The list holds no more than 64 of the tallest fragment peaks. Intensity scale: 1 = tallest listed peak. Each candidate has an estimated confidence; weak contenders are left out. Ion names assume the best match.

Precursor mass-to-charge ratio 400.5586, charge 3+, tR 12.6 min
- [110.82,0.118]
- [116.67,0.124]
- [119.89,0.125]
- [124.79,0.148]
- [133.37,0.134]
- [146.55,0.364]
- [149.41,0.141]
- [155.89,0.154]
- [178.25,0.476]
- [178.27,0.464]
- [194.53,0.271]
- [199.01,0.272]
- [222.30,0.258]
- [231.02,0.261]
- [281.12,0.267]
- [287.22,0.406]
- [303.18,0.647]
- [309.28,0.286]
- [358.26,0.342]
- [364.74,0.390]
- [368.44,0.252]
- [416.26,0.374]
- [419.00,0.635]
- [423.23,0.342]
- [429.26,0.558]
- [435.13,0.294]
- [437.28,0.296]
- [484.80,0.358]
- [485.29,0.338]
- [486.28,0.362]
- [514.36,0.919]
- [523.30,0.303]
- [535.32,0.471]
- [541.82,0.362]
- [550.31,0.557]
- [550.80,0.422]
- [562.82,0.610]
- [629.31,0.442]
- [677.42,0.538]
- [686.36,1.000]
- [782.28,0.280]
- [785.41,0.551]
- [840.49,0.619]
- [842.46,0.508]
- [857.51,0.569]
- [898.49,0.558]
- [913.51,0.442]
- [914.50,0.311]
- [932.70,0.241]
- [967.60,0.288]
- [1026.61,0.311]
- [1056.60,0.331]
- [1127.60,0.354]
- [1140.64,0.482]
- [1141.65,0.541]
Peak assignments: 303.18 c2; 364.74 c5^2; 416.26 c3; 429.26 c6^2; 486.28 c7^2; 550.31 c8^2; 629.31 z5; 785.41 z6; 840.49 b6; 857.51 c6; 898.49 z7
Match: ERLRRENQV
Certainty: near certain
PTMs: none | Bonds covered: 7 of 8 | Protein match: Bone marrow stromal antigen 2 (BST2, Q10589) | Protein's organism: Homo sapiens | Observed mass: 1198.654 Da | Residues whose order the peaks leave open: E1-R2

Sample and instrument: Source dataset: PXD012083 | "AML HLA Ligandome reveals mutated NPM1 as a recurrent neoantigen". Organism: Homo sapiens. Conditions of this sample: clinical group: acute myeloid leukemia; extract: HLA-bound peptides (immunoprecipitation). A protease was not used on the sample before the peptides were measured. Fragmentation: EThcD.